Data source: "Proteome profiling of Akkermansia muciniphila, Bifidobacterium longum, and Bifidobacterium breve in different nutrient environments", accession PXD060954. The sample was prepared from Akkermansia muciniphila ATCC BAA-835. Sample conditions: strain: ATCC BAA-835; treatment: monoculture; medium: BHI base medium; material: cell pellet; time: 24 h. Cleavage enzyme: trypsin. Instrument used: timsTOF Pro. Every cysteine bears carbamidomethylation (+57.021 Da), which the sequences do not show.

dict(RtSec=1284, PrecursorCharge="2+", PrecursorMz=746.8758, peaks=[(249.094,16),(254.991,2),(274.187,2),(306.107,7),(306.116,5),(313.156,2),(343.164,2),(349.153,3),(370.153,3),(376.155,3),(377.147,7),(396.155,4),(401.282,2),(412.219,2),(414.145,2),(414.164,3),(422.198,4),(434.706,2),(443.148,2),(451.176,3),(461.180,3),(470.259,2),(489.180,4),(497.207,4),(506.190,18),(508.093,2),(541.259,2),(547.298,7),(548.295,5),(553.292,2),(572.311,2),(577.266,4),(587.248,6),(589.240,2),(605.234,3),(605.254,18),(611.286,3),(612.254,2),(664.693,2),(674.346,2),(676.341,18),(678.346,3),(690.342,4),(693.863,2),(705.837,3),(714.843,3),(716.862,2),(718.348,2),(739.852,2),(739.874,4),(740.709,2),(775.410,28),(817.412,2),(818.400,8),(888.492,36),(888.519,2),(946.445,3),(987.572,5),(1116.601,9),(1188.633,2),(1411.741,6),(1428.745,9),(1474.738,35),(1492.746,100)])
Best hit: M[Oxidation]TGAEVLVECLVR - 0.99
Mods: oxidation on M1
Bond coverage: 9 of 12
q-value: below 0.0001
Protein match: Acetolactate synthase (Amuc_1650, B2UM25)
Residues: 16-28
Measured neutral mass: 1491.737 Da
Fragment annotation:
* 249.094 = b2
* 274.187 = y2
* 306.116 = b3
* 349.153 = a4
* 377.147 = b4
* 506.190 = b5
* 541.259 = b6-CH4SO
* 547.298 = y4
* 577.266 = a6
* 587.248 = b6-H2O
* 605.254 = b6
* 676.341 = y5
* 690.342 = a7
* 718.348 = b7
* 775.410 = y6
* 817.412 = b8
* 888.492 = y7
* 946.445 = b9
* 987.572 = y8
* 1116.601 = y9
* 1492.746 = precursor